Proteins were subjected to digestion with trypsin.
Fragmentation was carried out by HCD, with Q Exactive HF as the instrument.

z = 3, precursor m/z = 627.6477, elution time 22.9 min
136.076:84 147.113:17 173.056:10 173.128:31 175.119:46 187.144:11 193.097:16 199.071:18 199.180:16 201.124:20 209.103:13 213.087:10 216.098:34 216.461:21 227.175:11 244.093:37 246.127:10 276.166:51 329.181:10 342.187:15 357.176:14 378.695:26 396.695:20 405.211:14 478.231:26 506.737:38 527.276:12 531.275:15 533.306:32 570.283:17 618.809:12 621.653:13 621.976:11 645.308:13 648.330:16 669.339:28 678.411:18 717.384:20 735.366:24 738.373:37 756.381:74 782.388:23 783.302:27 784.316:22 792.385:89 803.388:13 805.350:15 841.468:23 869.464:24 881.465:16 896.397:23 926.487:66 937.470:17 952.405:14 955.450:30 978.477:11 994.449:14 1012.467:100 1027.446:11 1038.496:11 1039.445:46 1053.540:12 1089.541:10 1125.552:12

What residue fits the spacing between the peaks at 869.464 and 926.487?
The gap comes to 57.023. The residue that fits is glycine (G), residue mass 57.021.

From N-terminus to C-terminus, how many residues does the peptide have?
The peptide is 17 residues long.

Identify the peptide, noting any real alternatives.
GQRPMVSIGYGSDKETR
Certainty: 0.99

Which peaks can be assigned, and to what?
136.076,imm Y
173.128,SI-CO internal
175.119,y1
201.124,SI internal
276.166,y2
342.187,b3
378.695,b7 2+
396.695,y7 2+
405.211,y3
478.231,y8 2+
506.737,y9 2+
533.306,y4
570.283,b5
621.976,precursor-NH3 3+
648.330,y5
735.366,y6
738.373,b7-H2O
756.381,b7
792.385,y7
803.388,b15 2+
841.468,a8
869.464,b8
926.487,b9
955.450,y8
994.449,y9-H2O
1012.467,y9
1089.541,b10
1125.552,y10

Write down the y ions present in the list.
y1, y2, y3, y4, y5, y6, y7, y8, y9 and y10.

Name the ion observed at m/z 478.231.
The ion observed at m/z 478.231 is y8 2+. It represents the last 8 residues (YGSDKETR), charge 2+.